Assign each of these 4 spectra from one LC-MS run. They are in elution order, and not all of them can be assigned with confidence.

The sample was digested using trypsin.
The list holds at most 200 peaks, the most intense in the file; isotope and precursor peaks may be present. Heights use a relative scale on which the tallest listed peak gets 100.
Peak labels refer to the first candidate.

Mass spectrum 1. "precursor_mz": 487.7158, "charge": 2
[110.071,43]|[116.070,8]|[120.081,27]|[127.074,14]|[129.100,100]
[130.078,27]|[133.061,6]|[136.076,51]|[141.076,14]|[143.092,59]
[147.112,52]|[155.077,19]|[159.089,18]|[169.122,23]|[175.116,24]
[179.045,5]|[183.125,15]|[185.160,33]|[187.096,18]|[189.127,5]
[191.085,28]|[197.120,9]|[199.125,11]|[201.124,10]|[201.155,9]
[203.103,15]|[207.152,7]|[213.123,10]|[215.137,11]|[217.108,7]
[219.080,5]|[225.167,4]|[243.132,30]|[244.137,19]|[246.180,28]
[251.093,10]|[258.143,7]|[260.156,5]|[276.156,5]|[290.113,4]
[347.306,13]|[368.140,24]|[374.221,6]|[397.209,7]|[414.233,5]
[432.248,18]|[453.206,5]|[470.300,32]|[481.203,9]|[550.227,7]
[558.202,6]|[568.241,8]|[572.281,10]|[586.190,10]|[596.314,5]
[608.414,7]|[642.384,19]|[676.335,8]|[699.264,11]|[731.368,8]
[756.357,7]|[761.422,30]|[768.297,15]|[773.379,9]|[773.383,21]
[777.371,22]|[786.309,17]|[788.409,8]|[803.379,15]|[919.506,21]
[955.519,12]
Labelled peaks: imm. H (110.07), y2 (189.13), a2 (191.09), b2 (219.08), y3-18 (258.14), y3 (276.16), a5 (558.20), b5 (586.19), b6 (699.26), y7 (756.36), b7-18 (768.30), b7 (786.31)
Peptide: SMDDHISVA, probability 35%

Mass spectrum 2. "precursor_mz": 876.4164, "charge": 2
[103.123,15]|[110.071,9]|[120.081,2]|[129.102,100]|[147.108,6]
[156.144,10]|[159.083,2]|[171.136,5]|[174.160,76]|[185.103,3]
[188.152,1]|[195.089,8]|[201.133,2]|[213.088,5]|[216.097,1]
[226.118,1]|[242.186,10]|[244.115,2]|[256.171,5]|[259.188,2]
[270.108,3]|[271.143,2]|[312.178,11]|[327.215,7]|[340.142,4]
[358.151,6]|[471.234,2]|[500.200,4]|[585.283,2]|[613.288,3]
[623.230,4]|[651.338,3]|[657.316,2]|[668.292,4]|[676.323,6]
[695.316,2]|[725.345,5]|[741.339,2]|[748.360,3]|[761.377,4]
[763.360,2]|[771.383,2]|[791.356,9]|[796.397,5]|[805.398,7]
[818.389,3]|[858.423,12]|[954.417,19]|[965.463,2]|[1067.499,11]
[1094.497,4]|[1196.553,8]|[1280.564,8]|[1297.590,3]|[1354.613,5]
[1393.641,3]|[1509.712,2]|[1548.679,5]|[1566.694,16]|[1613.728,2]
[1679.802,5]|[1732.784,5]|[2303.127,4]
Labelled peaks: y6 (676.32), y7 (791.36), y8 (954.42), y9 (1067.50), y10 (1196.55), y11-17 (1280.56), y11 (1297.59), y12 (1354.61), y14-18 (1548.68), y14 (1566.69)
Peptide: LAPDGTEIYDAEDVSR as its M+1 isotope, probability 99%
Explained intensity: 19%
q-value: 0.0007

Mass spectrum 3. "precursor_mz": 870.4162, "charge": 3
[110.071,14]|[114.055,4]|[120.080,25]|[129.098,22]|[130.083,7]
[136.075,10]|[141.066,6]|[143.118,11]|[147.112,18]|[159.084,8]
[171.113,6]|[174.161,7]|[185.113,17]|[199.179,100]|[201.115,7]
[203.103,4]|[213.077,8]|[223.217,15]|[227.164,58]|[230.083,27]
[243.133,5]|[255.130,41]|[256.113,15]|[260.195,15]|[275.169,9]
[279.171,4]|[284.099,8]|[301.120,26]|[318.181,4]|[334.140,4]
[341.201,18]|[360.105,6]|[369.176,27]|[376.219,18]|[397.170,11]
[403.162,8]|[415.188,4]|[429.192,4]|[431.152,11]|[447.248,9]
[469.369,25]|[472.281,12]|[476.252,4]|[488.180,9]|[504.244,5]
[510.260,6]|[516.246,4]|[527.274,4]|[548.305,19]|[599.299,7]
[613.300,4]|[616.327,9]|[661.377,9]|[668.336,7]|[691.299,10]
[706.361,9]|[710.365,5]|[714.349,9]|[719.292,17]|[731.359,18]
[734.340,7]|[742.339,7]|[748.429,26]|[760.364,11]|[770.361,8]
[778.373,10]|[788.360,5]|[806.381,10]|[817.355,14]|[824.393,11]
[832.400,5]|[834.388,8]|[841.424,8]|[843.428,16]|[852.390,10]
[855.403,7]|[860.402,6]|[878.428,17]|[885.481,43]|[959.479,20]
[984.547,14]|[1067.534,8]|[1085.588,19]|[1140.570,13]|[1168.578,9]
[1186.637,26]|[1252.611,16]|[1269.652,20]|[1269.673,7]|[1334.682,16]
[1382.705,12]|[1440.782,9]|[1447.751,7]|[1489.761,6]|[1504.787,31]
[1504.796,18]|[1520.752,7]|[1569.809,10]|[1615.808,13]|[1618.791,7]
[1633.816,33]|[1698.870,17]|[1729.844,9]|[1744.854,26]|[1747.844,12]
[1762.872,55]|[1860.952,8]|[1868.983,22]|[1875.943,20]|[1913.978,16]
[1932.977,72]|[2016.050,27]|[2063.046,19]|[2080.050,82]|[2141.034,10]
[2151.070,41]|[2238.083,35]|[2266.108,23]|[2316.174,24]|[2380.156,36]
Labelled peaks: imm. H (110.07), imm. F (120.08), y1 (147.11), y2 (275.17), b4-18 (397.17), b6 (691.30), y7 (706.36), y8 (843.43), y18(2+) (959.48), y14 (1489.76), y15 (1618.79), y16-18 (1729.84), y16 (1747.84), y17 (1860.95)
Peptide: ALDDEFGIEEALM[Oxidation]TTIHATTASQK as its M+1 isotope, probability 90%
Explained intensity: 9%
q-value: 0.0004

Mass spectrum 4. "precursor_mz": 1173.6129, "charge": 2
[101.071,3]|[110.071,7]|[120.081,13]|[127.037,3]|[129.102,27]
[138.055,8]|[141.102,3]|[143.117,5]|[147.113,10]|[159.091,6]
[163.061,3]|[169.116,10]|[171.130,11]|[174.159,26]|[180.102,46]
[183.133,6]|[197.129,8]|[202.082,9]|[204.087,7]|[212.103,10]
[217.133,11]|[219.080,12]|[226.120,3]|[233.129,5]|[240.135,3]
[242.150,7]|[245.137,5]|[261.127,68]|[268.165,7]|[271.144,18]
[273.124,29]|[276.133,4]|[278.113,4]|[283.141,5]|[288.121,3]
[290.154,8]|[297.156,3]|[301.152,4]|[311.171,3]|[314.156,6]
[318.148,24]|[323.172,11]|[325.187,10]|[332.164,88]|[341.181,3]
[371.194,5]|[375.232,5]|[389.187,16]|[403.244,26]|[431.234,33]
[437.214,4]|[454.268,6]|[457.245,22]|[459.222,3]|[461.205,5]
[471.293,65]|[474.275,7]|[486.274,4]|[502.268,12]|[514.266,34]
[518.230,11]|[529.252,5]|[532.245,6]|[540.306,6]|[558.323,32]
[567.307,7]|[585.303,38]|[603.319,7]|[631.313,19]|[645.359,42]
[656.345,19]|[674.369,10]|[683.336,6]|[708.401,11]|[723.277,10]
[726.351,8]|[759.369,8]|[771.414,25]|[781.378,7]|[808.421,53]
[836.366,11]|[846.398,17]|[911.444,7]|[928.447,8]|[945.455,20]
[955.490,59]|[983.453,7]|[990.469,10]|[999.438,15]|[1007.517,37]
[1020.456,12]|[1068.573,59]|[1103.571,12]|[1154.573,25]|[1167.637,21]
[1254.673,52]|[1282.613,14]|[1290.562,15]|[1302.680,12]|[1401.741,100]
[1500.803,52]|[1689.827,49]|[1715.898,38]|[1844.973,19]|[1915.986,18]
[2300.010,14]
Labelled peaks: imm. Q (101.07), imm. F (120.08), y1-18 (129.10), y1 (147.11), b2-64 (197.13), internal-PN (212.10), internal-M[Oxidation]A (219.08), a2 (233.13), internal-AVA (242.15), b2 (261.13), b3-64 (268.17), internal-AES (288.12), b3-18 (314.16), internal-M[Oxidation]AV (318.15), internal-PNL (325.19), b3 (332.16), internal-AVAE (371.19), internal-M[Oxidation]AVA (389.19), b4 (431.23), y4-17 (454.27), y4 (471.29), a5 (474.28), b5 (502.27), y5 (558.32), a6 (603.32), b6 (631.31), y6 (645.36), y7 (808.42), b8 (846.40), b9-17 (928.45), y8 (955.49), y9 (1068.57), y10 (1167.64), y11 (1254.67), y12 (1401.74), y13 (1500.80), y15 (1715.90), y17 (1915.99)
Peptide: IM[Oxidation]AVAESQVFSVLFYSSPNLK, probability 90%
Explained intensity: 55%
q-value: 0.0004